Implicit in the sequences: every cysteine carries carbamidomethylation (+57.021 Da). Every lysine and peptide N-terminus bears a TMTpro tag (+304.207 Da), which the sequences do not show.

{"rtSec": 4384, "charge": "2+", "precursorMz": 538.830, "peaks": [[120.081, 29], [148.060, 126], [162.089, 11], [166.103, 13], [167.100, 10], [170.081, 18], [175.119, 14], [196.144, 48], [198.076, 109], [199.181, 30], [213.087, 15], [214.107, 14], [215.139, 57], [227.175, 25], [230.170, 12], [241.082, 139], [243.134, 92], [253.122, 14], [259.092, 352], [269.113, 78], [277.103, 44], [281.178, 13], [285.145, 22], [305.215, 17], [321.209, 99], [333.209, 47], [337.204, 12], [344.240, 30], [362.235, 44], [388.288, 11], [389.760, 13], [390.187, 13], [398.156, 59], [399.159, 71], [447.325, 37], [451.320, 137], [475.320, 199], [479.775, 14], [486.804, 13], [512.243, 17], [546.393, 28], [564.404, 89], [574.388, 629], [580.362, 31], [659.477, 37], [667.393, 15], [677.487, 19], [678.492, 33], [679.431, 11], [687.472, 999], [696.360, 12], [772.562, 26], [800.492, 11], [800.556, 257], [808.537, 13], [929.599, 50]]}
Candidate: GIVLLEE (long shot, 30%) or GLVLLEE (long shot, 30%) or GIVILEE (long shot, 30%)
The sequence fits with Ile and with Leu.
Neutral mass: 1075.645 Da
Fragment ions, assuming the first: 148.06 (y1+), 199.18 (int LL-CO), 215.14 (int LE-CO), 227.18 (int LL), 243.13 (int LE), 259.09 (y2-H2O+), 277.10 (y2+), 305.22 (tag ion), 362.24 (b1+), 390.19 (y3+), 447.33 (a2+), 475.32 (b2+), 546.39 (a3+), 574.39 (b3+), 659.48 (a4+), 687.47 (b4+), 772.56 (a5+), 800.56 (b5+), 929.60 (b6+)

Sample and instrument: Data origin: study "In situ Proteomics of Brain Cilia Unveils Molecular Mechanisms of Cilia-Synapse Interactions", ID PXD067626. Sample source (organism): Mus musculus. The sample: extract: streptavidin-enriched biotinylated proteins; fraction: fraction 3. Enzyme: trypsin. Fragmentation type: HCD.